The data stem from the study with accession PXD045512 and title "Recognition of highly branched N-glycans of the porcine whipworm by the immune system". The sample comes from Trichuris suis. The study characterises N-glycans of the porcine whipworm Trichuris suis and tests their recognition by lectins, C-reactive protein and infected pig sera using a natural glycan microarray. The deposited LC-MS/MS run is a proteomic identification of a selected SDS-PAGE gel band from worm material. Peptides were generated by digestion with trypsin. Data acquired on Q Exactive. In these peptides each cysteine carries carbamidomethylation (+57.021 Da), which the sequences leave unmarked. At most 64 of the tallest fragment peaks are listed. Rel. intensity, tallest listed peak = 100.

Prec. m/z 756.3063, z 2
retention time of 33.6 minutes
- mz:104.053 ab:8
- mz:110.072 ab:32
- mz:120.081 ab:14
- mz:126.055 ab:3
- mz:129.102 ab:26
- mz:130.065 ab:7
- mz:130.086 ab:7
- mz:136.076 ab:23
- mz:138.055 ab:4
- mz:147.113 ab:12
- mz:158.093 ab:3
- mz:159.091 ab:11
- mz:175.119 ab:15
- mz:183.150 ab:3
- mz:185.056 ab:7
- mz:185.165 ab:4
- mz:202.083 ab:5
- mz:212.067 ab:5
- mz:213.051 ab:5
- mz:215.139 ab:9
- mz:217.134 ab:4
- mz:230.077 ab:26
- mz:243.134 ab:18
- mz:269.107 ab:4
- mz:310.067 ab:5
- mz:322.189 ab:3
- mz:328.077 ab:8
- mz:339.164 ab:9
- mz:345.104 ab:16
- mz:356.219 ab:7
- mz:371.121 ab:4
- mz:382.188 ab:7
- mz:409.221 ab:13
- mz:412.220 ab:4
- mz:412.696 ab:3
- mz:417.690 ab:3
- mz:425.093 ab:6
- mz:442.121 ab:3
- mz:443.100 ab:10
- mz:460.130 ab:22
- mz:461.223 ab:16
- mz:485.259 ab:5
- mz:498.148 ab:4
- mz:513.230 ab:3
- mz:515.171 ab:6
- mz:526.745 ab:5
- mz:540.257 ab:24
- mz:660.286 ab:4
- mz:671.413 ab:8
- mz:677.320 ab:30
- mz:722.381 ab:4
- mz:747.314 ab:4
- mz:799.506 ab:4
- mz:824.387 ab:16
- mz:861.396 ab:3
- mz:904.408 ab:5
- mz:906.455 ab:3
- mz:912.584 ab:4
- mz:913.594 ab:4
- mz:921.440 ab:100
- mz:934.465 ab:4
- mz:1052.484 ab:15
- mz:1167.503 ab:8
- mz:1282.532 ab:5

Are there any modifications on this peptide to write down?
None.

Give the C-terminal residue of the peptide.
R = arginine.

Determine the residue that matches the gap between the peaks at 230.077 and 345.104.
The gap comes to 115.027. The residue that fits is aspartate (D), residue mass 115.027.

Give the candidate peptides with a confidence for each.
  DNDDMPFHMSFR	confident, 99%

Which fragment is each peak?
175.119 [y1], 322.189 [y2], 409.221 [y3], 540.257 [y4], 677.320 [y5], 824.387 [y6], 412.696 [y6^2+], 921.440 [y7], 461.223 [y7^2+], 1052.484 [y8], 526.745 [y8^2+], 1167.503 [y9], 1282.532 [y10], 230.077 [b2], 345.104 [b3], 460.130 [b4], 158.093 [y1-NH3], 660.286 [y5-NH3], 904.408 [y7-NH3], 212.067 [b2-H2O], 213.051 [b2-NH3], 328.077 [b3-NH3], 442.121 [b4-H2O], 443.100 [b4-NH3], 202.083 [a2], 269.107 [int HM], 382.188 [int PFH], 513.230 [int MPFH], 104.053 [imm M], 110.072 [imm H], 120.081 [imm F]

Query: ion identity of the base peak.
m/z 921.440 is assigned as y7, that is, the last 7 residues (PFHMSFR), charge 1+.